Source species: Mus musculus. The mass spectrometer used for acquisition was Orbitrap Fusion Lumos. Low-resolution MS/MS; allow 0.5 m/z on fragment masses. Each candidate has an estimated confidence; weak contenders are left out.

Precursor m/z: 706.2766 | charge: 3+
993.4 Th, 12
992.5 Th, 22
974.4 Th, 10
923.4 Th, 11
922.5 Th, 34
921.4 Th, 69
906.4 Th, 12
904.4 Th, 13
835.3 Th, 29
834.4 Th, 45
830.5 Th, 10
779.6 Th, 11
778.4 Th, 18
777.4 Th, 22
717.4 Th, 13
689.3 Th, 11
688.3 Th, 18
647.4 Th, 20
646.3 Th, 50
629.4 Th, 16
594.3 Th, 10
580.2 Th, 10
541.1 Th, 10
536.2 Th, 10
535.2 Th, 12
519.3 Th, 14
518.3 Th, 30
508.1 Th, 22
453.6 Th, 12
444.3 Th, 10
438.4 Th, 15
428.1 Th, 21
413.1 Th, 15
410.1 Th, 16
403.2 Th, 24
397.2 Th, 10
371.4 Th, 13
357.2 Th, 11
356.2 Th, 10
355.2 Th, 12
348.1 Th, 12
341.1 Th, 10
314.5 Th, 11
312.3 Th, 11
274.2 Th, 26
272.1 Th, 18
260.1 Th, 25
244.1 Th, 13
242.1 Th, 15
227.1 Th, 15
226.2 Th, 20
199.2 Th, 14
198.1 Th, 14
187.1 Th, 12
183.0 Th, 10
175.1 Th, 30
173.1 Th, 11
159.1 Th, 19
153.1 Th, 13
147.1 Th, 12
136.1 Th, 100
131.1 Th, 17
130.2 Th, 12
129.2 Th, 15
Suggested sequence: SATLSS[Phospho]TES[Phospho]TASGMQDEVR
Assignment confidence: 0.25
Could also be: SATLSST[Phospho]ES[Phospho]TASGMQDEVR [0.20]; SATLS[Phospho]STES[Phospho]TASGMQDEVR [0.15]; SATLSSTES[Phospho]T[Phospho]ASGMQDEVR [0.05]
Positional isomers that this scan does not fully resolve.
Precursor neutral mass: 2115.808 Da
Interpreted peaks (first sequence): 131.1 (a2), 159.1 (b2), 175.1 (y1), 242.1 (b3-H2O), 260.1 (b3), 274.2 (y2), 355.2 (b4-H2O), 403.2 (y3), 518.3 (y4), 519.3 (y4 isotope), 646.3 (y5), 647.4 (y5 isotope), 777.4 (y6), 834.4 (y7), 835.3 (y7 isotope), 904.4 (y8-NH3), 921.4 (y8), 992.5 (y9), 993.4 (y9 isotope)